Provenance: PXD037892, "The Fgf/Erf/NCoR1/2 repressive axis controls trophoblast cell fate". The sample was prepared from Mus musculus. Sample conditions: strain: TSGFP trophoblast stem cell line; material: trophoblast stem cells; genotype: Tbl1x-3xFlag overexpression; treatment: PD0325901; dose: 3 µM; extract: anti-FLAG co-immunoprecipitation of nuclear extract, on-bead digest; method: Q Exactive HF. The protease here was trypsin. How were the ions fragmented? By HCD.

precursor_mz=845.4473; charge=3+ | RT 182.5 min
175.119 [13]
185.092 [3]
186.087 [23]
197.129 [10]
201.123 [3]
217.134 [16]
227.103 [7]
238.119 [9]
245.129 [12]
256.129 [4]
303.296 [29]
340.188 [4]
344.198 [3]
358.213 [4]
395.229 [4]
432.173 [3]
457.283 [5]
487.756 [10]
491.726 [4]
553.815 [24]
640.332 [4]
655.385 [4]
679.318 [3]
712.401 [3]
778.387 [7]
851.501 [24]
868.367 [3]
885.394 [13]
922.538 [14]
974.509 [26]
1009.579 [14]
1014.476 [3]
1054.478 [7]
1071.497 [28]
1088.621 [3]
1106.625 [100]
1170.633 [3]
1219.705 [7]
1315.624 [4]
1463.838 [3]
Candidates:
1. VSPELNSTDQPFLPSAPVFIFTK 90%
Modifications: none
Theoretical neutral mass: 2533.3104 Da
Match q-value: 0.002
Source protein: Kinesin-like protein KIF18B (Kif18b, Q6PFD6)
Organism: Mus musculus
Measured neutral mass: 2533.320 Da
Ion assignments:
ion	m/z
y3	395.229
y5	655.385
y7	851.501
y8	922.538
y9	1009.579
y10	1106.625
y10^2	553.815
y11	1219.705
y13	1463.838
b6	640.332
b10	1071.497
b12	1315.624
y10-18	1088.621
b10-17	1054.478
SP internal	185.092
PV internal	197.129
PF-28 internal	217.134
PE internal	227.103
PSA-18 internal	238.119
PF internal	245.129
PSA internal	256.129
PEL internal	340.188
PVF internal	344.198
PFL internal	358.213
STDQ internal	432.173
PVFI internal	457.283